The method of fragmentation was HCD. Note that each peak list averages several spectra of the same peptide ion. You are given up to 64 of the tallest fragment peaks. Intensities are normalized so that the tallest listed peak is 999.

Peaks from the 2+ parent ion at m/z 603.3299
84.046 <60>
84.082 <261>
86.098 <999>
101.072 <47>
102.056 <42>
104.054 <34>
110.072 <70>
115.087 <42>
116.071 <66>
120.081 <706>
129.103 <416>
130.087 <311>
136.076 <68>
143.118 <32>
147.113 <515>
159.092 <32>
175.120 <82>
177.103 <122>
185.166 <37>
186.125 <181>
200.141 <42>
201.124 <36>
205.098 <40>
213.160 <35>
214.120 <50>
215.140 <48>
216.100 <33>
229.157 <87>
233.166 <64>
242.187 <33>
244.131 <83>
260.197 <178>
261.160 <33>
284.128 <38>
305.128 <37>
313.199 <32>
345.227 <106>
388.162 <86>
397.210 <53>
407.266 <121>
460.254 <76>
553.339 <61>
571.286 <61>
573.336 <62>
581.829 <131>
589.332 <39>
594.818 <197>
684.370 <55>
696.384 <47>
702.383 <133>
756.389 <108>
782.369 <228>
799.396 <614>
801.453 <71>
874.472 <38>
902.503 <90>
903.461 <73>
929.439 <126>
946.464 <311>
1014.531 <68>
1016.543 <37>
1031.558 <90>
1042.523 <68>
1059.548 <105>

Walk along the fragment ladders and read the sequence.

The neutral mass calculated from the precursor m/z 603.3299 and charge 2+ is 1204.645 Da.

The y ladder begins at 19.018 (water plus a proton) and is read from the C-terminus:
y1 147.113: +128.095 = K
y2 260.197: +113.084 = L/I
y3 407.266: +147.069 = F
Whole peptide (MH+) minus the last y ion: 798.39 = residues not identified by this step

We read the b series from the N-terminus, starting from a proton (1.007):
b2 313.199: +312.192 = maybe R + R
b4 571.286: +258.087 = maybe E + E
b5 684.370: +113.084 = L/I
b6 799.396: +115.026 = D
b7 946.464: +147.068 = F
b8 1059.548: +113.084 = L/I
Interval from the last b ion to the full peptide (MH+ less H2O): 128.09 = K

Partial sequence: [312.192 Da][258.087 Da]LDFLK. I and L are not distinguished.

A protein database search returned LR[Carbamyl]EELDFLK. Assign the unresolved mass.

Gap 312.192 -> LR[Carbamyl] (312.191)
Gap 258.087 -> EE (258.085)
The peptide's calculated mass is 1204.645 Da.

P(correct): 0.99
Fragment ions: 84.05 E-H2O immonium | 84.08 K-NH3 immonium | 86.10 L/I immonium | 102.06 E immonium | 120.08 F immonium | 129.10 y(1)-H2O | 130.09 y(1)-NH3 | 147.11 y(1) | 233.17 int FL-CO | 242.19 y(2)-H2O | 260.20 y(2) | 261.16 int FL | 313.20 b(2) | 407.27 y(3) | 571.29 b(4) | 594.82 parent-NH3++ | 684.37 b(5) | 782.37 b(6)-NH3 | 799.40 b(6) | 929.44 b(7)-NH3 | 946.46 b(7) | 1031.56 a(8) | 1042.52 b(8)-NH3 | 1059.55 b(8)